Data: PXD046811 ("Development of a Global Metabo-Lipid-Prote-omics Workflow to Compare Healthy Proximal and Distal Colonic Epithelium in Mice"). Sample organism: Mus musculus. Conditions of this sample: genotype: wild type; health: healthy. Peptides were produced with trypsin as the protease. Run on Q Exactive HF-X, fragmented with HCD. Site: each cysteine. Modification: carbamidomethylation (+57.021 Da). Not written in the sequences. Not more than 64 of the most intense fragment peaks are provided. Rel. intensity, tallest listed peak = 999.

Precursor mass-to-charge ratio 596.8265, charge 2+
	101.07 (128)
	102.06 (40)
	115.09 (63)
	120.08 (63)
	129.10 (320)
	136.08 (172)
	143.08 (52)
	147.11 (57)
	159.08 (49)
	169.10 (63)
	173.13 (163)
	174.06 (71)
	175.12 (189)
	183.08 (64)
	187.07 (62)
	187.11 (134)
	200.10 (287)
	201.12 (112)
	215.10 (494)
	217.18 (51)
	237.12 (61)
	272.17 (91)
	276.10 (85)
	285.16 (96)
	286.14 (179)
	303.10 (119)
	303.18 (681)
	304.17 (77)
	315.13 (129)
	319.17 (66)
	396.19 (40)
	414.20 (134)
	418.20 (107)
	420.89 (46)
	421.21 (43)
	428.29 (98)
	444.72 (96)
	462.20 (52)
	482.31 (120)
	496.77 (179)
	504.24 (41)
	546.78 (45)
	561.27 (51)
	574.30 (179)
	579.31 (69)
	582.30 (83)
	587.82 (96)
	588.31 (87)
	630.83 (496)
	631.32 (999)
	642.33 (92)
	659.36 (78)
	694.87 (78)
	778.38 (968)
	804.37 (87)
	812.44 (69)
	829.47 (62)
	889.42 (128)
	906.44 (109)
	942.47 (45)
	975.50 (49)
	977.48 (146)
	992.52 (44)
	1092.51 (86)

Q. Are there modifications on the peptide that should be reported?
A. No, there is none to report.

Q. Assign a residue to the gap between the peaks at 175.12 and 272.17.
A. The gap equals 97.05 and corresponds to proline (P), which has a residue mass of 97.05.

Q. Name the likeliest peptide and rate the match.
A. SLYGLGSSRPR
Match probability: 99%
Alternatives: n/a

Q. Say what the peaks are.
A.
136.08 Imm-Y
173.13 a2
175.12 y1
201.12 b2
272.17 y2
421.21 b4
496.77 y9²⁺
587.82 parent-H2O²⁺
588.31 parent-NH3²⁺
642.33 y6-NH3
659.36 y6
812.44 y8-NH3
829.47 y8
975.50 y9-NH3
992.52 y9
Probably co-isolated: VDAQFGGVDQR, charge 2, m/z 596.29; its peaks: b2 215.10, b3 286.14, y2 303.18, b4 414.20, y3 418.20, b5 561.27, y5 574.30, y6 631.32, y7 778.38, y8 906.44, y9 977.48, y10 1092.51